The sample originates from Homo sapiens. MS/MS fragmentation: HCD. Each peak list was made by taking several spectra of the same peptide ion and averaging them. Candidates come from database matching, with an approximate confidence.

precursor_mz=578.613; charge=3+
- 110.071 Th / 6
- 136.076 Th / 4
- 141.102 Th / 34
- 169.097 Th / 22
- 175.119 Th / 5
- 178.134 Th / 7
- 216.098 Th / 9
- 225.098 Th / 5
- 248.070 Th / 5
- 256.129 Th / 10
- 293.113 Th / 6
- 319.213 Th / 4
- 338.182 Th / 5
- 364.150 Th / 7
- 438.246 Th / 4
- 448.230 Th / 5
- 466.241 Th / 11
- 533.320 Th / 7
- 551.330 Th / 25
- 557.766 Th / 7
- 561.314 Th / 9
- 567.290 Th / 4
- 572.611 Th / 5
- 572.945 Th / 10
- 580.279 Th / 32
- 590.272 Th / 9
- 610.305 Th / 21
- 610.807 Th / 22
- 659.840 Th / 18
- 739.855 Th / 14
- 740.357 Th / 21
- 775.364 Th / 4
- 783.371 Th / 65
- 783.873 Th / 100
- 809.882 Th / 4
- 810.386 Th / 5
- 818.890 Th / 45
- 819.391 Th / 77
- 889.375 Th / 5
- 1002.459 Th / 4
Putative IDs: {"PASC[Carbamidomethyl]VSLLC[Carbamidomethyl]RPAC[Carbamidomethyl]SR": "near certain, 99%"}
PTMs: carbamidomethylation on C4, carbamidomethylation on C9 and carbamidomethylation on C13
Formula: C69H120N24O22S3
Calculated monoisotopic mass: 1732.8171 Da
Cleavages seen: 7 of 14
Ions assigned:
- 141.102: a2
- 169.097: b2
- 175.119: y1
- 248.070: internal SC[Carbamidomethyl]
- 256.129: b3
- 572.611: prec-H2O+++
- 590.272: y5
- 610.305: y10++
- 610.807: y10++ M+1
- 659.840: y11++
- 739.855: y12++
- 740.357: y12++ M+1
- 783.371: y13++
- 783.873: y13++ M+1
- 809.882: y14-H2O++
- 810.386: y14-H2O++ M+1
- 818.890: y14++
- 819.391: y14++ M+1
- 889.375: y7-NH3
- 1002.459: y8-NH3